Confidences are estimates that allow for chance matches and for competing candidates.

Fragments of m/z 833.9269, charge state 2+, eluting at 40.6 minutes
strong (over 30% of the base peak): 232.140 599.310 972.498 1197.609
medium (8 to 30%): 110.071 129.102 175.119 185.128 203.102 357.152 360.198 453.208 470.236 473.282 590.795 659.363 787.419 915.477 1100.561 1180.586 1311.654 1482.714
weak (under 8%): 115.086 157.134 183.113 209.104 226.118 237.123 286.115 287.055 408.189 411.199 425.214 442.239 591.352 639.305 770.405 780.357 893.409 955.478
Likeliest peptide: LAGNNPQGQQWLQGR
Assignment confidence: 50%
Other candidates: IAGNNPQGQQWLQGR (50%)
The I/L forms fit the peaks equally well.
Observed mass: 1665.839 Da
Interpreted peaks (first sequence): y10 at 1197.609 | y8 at 972.498 | y10^2 at 599.310 | y2 at 232.140 | y3 at 360.198 | y4 at 473.282 | y5 at 659.363 | y9 at 1100.561 | y11 at 1311.654 | b2 at 185.128 | y6 at 787.419 | b5 at 470.236 | y1 at 175.119 | y10-17 at 1180.586 | y7 at 915.477 | internal AGNN at 357.152 | y10-17^2 at 590.795 | b5-17 at 453.208 | y13 at 1482.714 | internal GNN at 286.115 | a2 at 157.134 | internal PQ at 226.118 | internal PQGQ at 411.199 | y8-17 at 955.478 | a5 at 442.239

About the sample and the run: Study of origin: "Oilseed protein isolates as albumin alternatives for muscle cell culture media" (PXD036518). Sample details: organism: Brassica napus; material: rapeseed protein isolate; extract: alkaline extraction, acid precipitation, soluble at pH 7.2, ultrafiltration 3 kDa. Cleaved with trypsin. Instrument: Orbitrap Exploris 480; fragmentation: HCD.